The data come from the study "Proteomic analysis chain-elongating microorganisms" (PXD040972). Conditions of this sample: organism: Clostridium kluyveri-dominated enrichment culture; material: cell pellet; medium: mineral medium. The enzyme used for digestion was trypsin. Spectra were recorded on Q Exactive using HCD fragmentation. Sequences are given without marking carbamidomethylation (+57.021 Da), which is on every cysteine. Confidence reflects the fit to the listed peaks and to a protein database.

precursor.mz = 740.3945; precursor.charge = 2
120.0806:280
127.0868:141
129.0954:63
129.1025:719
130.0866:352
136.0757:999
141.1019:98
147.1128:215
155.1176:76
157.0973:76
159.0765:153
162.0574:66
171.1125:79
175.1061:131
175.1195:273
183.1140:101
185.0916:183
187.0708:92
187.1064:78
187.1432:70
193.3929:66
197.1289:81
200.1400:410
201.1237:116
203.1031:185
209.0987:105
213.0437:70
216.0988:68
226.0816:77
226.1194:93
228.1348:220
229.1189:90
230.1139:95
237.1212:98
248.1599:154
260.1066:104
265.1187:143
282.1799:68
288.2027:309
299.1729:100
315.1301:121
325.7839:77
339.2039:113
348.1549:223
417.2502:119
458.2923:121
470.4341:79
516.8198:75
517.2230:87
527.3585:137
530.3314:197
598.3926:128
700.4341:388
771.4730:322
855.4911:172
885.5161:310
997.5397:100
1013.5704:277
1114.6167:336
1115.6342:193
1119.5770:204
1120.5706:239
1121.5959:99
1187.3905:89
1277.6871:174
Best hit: TTYTQNAGILELR
Estimated probability: 0.99
Alternatives: none found
Elemental formula: C64H106N18O22
Monoisotopic mass: 1478.7729 Da
Bond coverage: 10 of 12
Observed mass: 1478.774 Da
Order not shown by the fragments: G8-I9
Fragment matches: 175.12 = y(1) +R | 288.20 = y(2) +L | 417.25 = y(3) +E | 530.33 = y(4) +L | 700.43 = y(6) +GI | 771.47 = y(7) +A | 885.52 = y(8) +N | 1013.57 = y(9) +Q | 1114.62 = y(10) +T | 1277.69 = y(11) +Y | 203.10 = b(2) +TT | 185.09 = b(2)-H2O | 348.15 = b(3)-H2O | 175.11 = a(2) | 136.08 = imm(Y)